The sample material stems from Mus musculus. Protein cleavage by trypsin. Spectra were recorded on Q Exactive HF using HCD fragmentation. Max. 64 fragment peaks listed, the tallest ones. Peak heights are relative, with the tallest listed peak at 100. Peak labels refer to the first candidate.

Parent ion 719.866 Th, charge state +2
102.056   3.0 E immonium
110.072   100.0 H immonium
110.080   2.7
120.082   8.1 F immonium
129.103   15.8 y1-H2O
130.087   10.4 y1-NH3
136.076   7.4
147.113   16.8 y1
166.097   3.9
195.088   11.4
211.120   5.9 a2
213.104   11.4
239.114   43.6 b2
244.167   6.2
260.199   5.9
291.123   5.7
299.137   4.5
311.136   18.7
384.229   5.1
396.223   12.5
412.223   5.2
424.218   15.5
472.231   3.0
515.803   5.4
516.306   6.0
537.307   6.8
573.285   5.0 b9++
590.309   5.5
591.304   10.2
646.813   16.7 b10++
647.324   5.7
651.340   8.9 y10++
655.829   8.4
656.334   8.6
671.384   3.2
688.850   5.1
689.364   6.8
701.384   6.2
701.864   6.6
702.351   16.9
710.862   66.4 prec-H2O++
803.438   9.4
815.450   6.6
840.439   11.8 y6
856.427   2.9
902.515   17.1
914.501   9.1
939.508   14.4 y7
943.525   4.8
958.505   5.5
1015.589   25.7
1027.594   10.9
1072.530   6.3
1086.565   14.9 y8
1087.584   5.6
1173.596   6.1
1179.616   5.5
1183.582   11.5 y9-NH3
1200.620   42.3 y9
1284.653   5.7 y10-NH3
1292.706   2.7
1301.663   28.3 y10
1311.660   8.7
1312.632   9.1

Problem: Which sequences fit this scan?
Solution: HTNFVEFRNFK
Confidence: 99%

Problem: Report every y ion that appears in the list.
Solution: y1, y6, y7, y8, y9 and y10.